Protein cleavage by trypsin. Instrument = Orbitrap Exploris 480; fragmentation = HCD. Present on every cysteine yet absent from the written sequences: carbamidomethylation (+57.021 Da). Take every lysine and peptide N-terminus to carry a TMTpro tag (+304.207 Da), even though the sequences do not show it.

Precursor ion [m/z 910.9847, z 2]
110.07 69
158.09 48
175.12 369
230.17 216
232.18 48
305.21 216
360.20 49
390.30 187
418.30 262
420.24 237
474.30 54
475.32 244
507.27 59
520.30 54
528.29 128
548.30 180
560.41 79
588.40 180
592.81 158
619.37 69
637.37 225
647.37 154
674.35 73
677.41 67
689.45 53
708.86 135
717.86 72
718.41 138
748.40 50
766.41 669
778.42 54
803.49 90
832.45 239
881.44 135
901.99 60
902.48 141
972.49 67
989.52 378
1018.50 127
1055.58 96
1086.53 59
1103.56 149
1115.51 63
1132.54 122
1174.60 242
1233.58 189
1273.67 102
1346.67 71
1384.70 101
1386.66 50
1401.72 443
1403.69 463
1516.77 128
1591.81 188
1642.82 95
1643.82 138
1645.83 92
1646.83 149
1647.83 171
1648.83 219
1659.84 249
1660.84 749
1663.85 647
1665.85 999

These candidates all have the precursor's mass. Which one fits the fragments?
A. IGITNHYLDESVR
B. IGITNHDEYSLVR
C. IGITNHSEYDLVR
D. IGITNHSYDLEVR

B (IGITNHDEYSLVR). The b and y ion matches total 12 for A, 20 for B, 13 for C and 12 for D.

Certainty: good, 90%
Labelled peaks: [(110.07, "H immonium"), (158.09, "y1-NH3+"), (175.12, "y1+"), (305.21, "whole tag"), (390.30, "a1+"), (418.30, "b1+"), (474.30, "y4+"), (475.32, "b2+"), (528.29, "b7++"), (560.41, "a3+"), (588.40, "b3+"), (592.81, "b8++"), (637.37, "y5+"), (674.35, "b9++"), (689.45, "b4+"), (708.86, "b10-H2O++"), (717.86, "b10++"), (748.40, "y6-H2O+"), (766.41, "y6+"), (803.49, "b5+"), (881.44, "y7+"), (901.99, "precursor-H2O++"), (902.48, "precursor-NH3++"), (1018.50, "y8+"), (1055.58, "b7+"), (1115.51, "y9-NH3+"), (1132.54, "y9+"), (1233.58, "y10+"), (1346.67, "y11+"), (1386.66, "y12-NH3+"), (1403.69, "y12+")]